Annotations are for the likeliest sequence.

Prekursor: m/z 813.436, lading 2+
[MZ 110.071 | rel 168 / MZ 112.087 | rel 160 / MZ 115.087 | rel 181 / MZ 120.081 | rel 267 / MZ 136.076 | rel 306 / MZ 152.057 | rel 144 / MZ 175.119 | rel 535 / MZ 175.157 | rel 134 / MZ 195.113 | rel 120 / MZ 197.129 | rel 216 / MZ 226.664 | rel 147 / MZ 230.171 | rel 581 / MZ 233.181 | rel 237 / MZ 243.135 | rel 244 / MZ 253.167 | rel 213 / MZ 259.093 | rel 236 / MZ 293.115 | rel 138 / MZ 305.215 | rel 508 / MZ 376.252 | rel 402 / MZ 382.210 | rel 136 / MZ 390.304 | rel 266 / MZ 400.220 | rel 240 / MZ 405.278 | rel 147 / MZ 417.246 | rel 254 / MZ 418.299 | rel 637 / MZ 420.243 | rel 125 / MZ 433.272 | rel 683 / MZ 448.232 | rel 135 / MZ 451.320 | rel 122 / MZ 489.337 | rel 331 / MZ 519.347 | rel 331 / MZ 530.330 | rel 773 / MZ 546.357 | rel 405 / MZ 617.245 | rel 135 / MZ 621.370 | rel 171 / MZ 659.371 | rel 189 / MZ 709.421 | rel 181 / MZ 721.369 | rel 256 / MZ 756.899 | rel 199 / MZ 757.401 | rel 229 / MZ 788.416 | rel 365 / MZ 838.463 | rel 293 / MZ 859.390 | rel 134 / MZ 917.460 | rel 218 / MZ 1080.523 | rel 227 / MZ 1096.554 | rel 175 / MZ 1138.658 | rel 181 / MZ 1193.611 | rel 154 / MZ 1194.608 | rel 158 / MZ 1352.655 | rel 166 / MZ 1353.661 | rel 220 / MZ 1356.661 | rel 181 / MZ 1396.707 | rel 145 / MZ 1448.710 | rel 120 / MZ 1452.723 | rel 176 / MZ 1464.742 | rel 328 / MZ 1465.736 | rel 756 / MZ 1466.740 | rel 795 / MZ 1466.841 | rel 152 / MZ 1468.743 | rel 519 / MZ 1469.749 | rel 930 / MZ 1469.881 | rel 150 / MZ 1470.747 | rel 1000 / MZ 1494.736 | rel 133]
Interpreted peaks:
y3	417.246
y4	530.330
y5	659.371
y6	788.416
y7	917.460
y8	1080.523
y9	1193.611
b1	433.272
b2	546.357
b3	709.421
b4	838.463
b6	1096.554
y2-H2O	243.135
y3-NH3	400.220
a1	405.278
R-NH3 immonium	112.087
Y immonium	136.076
cleaved tag	305.215
y9 13C	1194.608
Candidate: [+304.2071]-QLYEEEIREL [99%]
Modified residues: a TMTpro tag on the N-terminus; Formula: C66[13C]7H117N15[15N]2O24; Share of listed intensity explained: 31%; Source protein: Keratin, type II cytoskeletal 8 (KRT8, P05787); Protein's organism: Homo sapiens; Peptide ends: one end was not made by the enzyme

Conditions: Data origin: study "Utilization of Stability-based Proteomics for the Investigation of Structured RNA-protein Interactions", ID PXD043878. The analysed material came from Homo sapiens. Recorded for this sample: strain: LNCaP; material: nuclear lysate. Cleaved with trypsin. The peptide ions were fragmented by HCD; the mass spectrometer was Orbitrap Exploris 480.